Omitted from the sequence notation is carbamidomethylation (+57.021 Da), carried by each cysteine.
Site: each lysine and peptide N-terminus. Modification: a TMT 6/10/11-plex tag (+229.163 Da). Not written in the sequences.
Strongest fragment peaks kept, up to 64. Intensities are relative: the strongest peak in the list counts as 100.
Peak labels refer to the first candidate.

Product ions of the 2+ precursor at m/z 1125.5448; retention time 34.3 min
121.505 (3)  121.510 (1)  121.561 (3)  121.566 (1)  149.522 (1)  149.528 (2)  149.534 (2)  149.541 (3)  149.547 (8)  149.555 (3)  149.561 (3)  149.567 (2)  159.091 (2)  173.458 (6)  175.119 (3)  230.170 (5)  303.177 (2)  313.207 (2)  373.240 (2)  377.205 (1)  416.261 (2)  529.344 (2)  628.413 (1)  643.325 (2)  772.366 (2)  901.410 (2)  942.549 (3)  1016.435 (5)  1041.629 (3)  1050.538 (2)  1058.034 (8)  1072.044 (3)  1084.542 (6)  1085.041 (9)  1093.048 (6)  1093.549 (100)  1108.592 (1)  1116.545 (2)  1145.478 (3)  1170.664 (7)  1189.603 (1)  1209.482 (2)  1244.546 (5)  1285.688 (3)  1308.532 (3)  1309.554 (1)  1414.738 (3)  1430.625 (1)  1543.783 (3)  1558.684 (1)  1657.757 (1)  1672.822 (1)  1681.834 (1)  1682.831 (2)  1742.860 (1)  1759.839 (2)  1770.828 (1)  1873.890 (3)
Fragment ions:
Imm-W 159.091
y1 175.119
intact tag 230.170
y3 303.177
b1 377.205
y4 416.261
y5 529.344
y6 628.413
b4-CH4SO 643.325
b5-CH4SO 772.366
b6-CH4SO 901.410
y8 942.549
b7-CH4SO 1016.435
y9 1041.629
precursor-CH4SO^2 1093.549
precursor-H2O^2 1116.545
b8-CH4SO 1145.478
y10 1170.664
b8 1209.482
b9-CH4SO 1244.546
y11 1285.688
b9 1308.532
y12 1414.738
b10-CH4SO 1430.625
y13 1543.783
b11-CH4SO 1558.684
b12-CH4SO 1657.757
y14 1672.822
y15 1759.839
b13-CH4SO 1770.828
y16 1873.890
Candidates:
#1 M(ox)NSEEEDEVWQVIIGAR (99%)
PTMs: oxidation on M1
Formula: C93[13C]4H153N24[15N]O34S
Monoisotopic mass: 2249.0837 Da
Precursor error: -3.8 ppm
Share of listed intensity explained: 68%
Bond coverage: 14 of 16
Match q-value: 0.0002
From protein: Diablo IAP-binding mitochondrial protein (DIABLO, Q9NR28)
Position in protein: 124-140

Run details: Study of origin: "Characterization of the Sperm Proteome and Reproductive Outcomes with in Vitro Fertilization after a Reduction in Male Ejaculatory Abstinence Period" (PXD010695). Organism(s): Homo sapiens. Sample conditions: material: sperm from semen; clinical group: normal. Proteolytic enzyme: trypsin. MS instrument: Orbitrap Fusion | fragmentation: HCD.